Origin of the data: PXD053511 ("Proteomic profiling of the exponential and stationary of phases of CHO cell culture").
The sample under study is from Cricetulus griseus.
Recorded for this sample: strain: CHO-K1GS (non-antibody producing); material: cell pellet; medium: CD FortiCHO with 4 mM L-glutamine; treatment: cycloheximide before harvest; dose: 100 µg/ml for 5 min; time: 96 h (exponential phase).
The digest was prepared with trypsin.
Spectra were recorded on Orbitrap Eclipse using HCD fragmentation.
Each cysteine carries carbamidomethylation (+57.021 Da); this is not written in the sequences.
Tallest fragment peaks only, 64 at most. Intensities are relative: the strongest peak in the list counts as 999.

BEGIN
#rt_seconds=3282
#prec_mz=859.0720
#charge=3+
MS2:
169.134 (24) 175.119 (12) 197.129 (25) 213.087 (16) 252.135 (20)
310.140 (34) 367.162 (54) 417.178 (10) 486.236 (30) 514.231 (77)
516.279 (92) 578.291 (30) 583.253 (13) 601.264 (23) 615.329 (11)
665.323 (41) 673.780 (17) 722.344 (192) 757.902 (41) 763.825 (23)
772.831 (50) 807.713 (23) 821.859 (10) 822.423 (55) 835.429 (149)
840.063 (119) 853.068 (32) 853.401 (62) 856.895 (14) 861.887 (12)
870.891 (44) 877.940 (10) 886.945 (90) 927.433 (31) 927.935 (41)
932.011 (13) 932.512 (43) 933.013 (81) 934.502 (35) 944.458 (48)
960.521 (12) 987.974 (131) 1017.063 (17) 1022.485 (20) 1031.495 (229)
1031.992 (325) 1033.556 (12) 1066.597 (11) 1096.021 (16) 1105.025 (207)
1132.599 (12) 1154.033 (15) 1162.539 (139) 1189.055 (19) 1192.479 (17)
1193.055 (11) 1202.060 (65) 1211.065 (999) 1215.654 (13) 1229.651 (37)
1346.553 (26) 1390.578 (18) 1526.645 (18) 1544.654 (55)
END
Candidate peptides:
- GPPDFSSDEEREPTPVLGSGTSTGR, probability 0.99
Precursor error: +4.2 ppm | Residues whose order the peaks leave open: R11-E12, G20-G24
Assignments: 169.134 (int. PV-CO) | 175.119 (y1) | 197.129 (int. PV) | 213.087 (int. PD) | 252.135 (b3) | 310.140 (int. PPD) | 367.162 (b4) | 486.236 (a5) | 514.231 (b5) | 516.279 (y11++) | 578.291 (y6) | 583.253 (b6-H2O) | 601.264 (b6) | 615.329 (y13++) | 665.323 (y7) | 673.780 (b12++) | 722.344 (y8) | 757.902 (y15++) | 763.825 (b14-H2O++) | 772.831 (b14++) | 807.713 (y23+++) | 822.423 (y16++) | 835.429 (y9) | 840.063 (y24+++) | 853.068 (p-H2O+++) | 853.401 (p-NH3+++) | 861.887 (b16-H2O++) | 870.891 (b16++) | 877.940 (y17-H2O++) | 886.945 (y17++) | 927.433 (b17++) | 927.935 (b17++ isotope) | 934.502 (y10) | 944.458 (y18++) | 987.974 (y19++) | 1022.485 (y20-H2O++) | 1031.495 (y20++) | 1031.992 (y20++ isotope) | 1096.021 (y21-H2O++) | 1105.025 (y21++) | 1132.599 (y12) | 1154.033 (y22-NH3++) | 1162.539 (y22++) | 1202.060 (y23-H2O++) | 1211.065 (y23++) | 1229.651 (y13) | 1346.553 (b12) | 1526.645 (b14-H2O) | 1544.654 (b14)